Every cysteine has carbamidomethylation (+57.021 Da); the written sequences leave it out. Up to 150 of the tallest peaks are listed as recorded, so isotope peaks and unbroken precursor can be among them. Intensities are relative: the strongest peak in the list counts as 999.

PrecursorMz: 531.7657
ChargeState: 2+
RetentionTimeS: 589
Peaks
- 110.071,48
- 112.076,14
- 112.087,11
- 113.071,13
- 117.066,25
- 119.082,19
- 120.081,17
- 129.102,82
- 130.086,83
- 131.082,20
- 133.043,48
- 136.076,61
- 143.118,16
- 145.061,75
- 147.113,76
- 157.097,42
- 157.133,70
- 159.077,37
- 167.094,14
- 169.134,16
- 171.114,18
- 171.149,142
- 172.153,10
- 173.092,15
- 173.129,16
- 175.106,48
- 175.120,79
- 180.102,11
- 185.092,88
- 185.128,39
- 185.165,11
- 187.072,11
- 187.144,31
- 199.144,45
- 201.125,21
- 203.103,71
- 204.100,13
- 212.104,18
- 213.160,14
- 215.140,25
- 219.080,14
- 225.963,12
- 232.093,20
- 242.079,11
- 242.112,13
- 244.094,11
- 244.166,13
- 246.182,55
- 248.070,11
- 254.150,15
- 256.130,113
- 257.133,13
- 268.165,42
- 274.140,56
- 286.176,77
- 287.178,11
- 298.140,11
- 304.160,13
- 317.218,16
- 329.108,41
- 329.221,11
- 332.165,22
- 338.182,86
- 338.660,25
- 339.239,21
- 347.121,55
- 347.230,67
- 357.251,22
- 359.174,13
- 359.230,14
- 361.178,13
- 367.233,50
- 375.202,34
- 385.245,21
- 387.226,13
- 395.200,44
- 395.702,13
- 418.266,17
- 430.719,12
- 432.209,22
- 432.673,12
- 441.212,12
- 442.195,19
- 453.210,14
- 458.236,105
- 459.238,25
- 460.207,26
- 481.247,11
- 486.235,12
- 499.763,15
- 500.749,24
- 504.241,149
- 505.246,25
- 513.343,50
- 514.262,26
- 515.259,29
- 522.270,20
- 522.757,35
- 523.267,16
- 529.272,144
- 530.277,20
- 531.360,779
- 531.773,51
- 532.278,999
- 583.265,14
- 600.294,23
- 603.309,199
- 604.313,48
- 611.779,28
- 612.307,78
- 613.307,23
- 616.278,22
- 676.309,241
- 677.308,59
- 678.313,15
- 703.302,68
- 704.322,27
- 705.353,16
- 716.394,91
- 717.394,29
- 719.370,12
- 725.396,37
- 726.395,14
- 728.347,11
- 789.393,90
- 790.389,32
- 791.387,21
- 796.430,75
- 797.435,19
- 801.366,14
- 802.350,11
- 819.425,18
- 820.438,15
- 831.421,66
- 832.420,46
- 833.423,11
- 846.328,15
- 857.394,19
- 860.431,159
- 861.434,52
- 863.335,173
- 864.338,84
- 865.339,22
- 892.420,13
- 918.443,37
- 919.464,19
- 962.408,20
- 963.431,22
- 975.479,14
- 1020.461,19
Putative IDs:
* TTAIM[Oxidation]APGER, confident, 99%
Calculated monoisotopic mass: 1061.5175 Da | Bond coverage: 8 of 9 | Cleavage: one end was not made by the enzyme | Order not fixed by the main ion series: P7-G8
Ion assignments: immonium R-17 (112.087), a(2) (175.106), y(1) (175.120), b(2)-18 (185.092), b(2) (203.103), b(3)-18 (256.130), b(3)-18 M+1 (257.133), int TAI-18 (268.165), b(3) (274.140), int TAI (286.176), int TAI M+1 (287.178), y(2) (304.160), int AIM[Oxidation] (332.165), y(6)^2+ (338.660), a(4) (359.230), b(4) (387.226), y(7)^2+ (395.200), y(7)^2+ M+1 (395.702), y(8)^2+ (430.719), y(4)-17 (441.212), y(4) (458.236), y(4) M+1 (459.238), y(9)^2+ (481.247), precursor-64^2+ (499.763), precursor-18^2+ (522.757), y(5) (529.272), y(5) M+1 (530.277), y(6)-64 (612.307), y(6)-64 M+1 (613.307), y(6) (676.309), y(6) M+1 (677.308), y(6) M+2 (678.313), y(7)-64 (725.396), y(7)-64 M+1 (726.395), y(7) (789.393), y(8)-64 (796.430), y(8)-64 M+1 (797.435), y(8) (860.431), y(8) M+1 (861.434)

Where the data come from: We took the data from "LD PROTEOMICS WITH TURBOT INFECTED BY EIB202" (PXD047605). Biological source: Scophthalmus maximus. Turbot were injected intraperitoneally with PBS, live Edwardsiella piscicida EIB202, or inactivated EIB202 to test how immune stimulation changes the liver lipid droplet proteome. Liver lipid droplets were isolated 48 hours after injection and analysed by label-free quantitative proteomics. Sample conditions: material: liver lipid droplets; time: 48 hours post-injection; treatment: PBS injection (control). Proteins were digested with trypsin. Fragment spectra were generated by HCD and measured on Q Exactive HF.